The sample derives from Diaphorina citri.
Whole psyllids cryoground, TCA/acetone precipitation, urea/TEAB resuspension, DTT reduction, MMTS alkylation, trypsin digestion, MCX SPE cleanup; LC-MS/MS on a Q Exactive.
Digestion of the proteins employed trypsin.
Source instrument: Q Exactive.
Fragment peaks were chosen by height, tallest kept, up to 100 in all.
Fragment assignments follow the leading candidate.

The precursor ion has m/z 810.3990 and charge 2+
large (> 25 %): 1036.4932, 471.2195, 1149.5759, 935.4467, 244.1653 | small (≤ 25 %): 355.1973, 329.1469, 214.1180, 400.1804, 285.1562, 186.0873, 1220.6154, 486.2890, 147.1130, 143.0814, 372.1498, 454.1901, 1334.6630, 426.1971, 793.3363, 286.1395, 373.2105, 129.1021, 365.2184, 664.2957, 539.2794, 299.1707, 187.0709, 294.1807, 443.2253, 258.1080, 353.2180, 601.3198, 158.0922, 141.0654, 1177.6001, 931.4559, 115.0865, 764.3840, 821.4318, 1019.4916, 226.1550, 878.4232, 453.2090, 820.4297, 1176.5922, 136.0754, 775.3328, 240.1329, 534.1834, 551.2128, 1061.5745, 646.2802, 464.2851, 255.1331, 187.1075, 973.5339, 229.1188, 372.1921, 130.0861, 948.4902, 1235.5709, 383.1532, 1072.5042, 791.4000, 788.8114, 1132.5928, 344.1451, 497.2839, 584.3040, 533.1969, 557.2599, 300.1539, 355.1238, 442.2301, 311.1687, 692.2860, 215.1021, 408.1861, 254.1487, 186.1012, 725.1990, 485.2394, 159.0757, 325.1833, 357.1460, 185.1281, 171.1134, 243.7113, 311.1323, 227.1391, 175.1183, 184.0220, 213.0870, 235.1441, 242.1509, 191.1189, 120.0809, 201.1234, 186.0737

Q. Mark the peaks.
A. 147.1130 y1 | 244.1653 y2 | 373.2105 y3 | 486.2890 y4 | 601.3198 y5 | 764.3840 y6 | 878.4232 y7 | 935.4467 y8 | 1036.4932 y9 | 1149.5759 y10 | 1220.6154 y11 | 1334.6630 y12 | 187.0709 b2 | 286.1395 b3 | 400.1804 b4 | 471.2195 b5 | 584.3040 b6 | 129.1021 y1-18 | 130.0861 y1-17 | 226.1550 y2-18 | 227.1391 y2-17 | 355.1973 y3-18 | 383.1532 b4-17 | 453.2090 b5-18 | 454.1901 b5-17 | 159.0757 a2 | 443.2253 a5 | 158.0922 int(NA-28) | 185.1281 int(AI) | 186.0873 int(NA) | 187.1075 int(DV-28) | 201.1234 int(DI-28) | 214.1180 int(VN) | 215.1021 int(DV) | 229.1188 int(DI) | 285.1562 int(VNA) | 299.1707 int(NAI) | 329.1469 int(DVN) | 136.0754 imm. Y

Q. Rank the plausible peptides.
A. ADVNAITGNYDIEPK
Probability: 99%

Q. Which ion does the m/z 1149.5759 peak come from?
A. The annotation at m/z 1149.5759 is y10, which stands for the last 10 residues (ITGNYDIEPK), charge 1+.

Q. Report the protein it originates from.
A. Lachesin (LOC103518077, A0A3Q0JGF6), residues 21 to 35.

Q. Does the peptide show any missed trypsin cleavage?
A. Missed cleavages: none.

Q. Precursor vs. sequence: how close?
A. Error -0.3 ppm vs. calculated m/z 810.3992.